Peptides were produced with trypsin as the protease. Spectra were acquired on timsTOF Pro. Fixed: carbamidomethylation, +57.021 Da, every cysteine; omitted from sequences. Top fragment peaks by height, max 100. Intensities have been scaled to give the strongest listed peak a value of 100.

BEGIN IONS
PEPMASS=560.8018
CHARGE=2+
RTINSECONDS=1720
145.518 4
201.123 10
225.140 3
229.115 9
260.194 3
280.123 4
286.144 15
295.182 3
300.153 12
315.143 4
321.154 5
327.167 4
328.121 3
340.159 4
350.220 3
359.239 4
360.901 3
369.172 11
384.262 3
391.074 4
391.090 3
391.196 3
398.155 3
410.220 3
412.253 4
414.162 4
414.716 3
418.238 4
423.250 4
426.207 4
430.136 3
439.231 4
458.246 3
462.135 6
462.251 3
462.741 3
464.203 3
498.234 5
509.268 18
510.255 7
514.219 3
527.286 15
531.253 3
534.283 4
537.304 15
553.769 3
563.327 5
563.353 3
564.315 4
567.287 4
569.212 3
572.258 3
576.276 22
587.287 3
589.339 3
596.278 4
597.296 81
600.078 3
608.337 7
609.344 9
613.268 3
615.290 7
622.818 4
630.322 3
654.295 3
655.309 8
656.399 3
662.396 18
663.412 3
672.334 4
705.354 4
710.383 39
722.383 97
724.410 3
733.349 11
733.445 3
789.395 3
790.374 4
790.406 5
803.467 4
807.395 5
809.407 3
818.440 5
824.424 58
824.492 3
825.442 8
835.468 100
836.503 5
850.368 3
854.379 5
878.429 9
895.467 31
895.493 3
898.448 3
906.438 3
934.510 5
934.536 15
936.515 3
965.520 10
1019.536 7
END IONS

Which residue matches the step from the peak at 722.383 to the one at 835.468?
It works out to 113.085, which fits leucine or isoleucine (L/I) (residue mass 113.084).

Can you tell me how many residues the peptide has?
It contains 10 residues.

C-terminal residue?
Lysine, symbol K.

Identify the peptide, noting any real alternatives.
1. DAVLNANYIK: 99%

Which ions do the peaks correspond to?
260.19 [y_2]; 537.30 [y_4]; 608.34 [y_5]; 722.38 [y_6]; 835.47 [y_7]; 418.24 [y_7 2+]; 934.54 [y_8]; 286.14 [b_3]; 705.35 [y_6-NH3]; 818.44 [y_7-NH3]; 391.20 [internal NYI]

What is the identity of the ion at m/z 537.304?
The peak at m/z 537.304 comes from y_4, that is, the last 4 residues (NYIK), charge 1+.